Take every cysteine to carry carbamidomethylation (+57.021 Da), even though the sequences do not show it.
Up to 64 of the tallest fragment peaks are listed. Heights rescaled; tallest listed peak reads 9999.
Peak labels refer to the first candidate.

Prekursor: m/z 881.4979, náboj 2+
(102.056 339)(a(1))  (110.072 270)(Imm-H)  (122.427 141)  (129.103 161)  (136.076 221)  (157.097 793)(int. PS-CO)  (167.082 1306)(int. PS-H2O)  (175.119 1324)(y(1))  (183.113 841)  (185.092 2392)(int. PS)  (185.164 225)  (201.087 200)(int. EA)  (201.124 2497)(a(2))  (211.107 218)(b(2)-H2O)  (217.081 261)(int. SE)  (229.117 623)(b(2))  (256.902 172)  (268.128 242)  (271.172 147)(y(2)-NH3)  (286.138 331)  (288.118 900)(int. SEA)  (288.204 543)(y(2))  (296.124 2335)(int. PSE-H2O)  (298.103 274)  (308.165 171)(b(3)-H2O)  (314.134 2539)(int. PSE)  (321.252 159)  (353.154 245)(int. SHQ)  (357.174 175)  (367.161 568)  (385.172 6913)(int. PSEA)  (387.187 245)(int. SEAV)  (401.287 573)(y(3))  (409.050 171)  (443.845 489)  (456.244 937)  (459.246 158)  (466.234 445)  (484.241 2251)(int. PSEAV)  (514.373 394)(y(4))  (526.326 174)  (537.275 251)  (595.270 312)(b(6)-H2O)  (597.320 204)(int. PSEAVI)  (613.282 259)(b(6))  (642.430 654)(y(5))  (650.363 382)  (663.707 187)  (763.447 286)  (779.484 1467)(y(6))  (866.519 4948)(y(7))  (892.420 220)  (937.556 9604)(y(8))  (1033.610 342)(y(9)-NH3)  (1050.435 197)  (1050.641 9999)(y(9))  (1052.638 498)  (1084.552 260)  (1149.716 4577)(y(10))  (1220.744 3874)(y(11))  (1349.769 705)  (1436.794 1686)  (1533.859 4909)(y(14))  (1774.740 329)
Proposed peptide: EVPSEAVIASHQLLLR
Confidence: 99%
Chemical formula: C78H132N22O24 | Monoisotopic mass: 1760.9785 Da | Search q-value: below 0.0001 | Order not fixed by the main ion series: E1-V2, P3-E5

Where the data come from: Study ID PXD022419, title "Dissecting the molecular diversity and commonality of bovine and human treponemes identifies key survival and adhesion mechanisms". Sample conditions: material: cell pellet. Protease used: trypsin. Tandem mass spectra were obtained on Q Exactive.